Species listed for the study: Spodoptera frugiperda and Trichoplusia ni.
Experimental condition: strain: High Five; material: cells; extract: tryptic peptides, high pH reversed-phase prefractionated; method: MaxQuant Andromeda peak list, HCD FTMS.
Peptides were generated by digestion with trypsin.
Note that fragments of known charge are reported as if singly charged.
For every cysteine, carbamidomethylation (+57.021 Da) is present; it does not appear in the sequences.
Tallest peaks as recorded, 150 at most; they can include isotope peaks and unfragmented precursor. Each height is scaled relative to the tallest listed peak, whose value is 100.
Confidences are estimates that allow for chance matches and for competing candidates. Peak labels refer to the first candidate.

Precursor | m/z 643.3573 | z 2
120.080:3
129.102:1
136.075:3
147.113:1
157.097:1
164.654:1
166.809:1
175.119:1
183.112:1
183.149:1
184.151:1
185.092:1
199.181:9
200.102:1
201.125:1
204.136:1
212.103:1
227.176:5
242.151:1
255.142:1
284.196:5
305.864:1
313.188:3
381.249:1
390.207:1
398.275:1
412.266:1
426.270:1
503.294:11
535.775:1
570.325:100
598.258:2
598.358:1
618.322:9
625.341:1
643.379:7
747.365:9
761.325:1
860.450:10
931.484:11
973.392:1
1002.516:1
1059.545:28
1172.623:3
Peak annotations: 175.12 y1+ +R | 390.21 y4+ +SAG | 503.29 y5+ +L | 618.32 y6+ +N(deam) | 747.37 y7+ +E | 860.45 y8+ +L | 931.48 y9+ +A | 1002.52 y10+ +A | 1059.55 y11+ +G | 1172.62 y12+ +L | 227.18 b2+ +IL | 284.20 b3+ +G | 426.27 b5+ +AA | 199.18 a2+ | 398.28 a5+ | 183.11 LS-H2O internal | 200.10 GAA internal | 201.13 LS internal | 242.15 LGA internal | 313.19 LGAA internal
Peptide call: ILGAALEN(deam)LSAGR
ID confidence: 99%
Modifications: deamidation on N8
Elemental formula: C55H96N16O19
Calculated monoisotopic mass: 1284.7038 Da
Mass error: -2.9 ppm
Share of listed intensity explained: 46%
Bond coverage: 10 of 12
Observed mass: 1284.700 Da
Order not fixed by the main ion series: S10-G12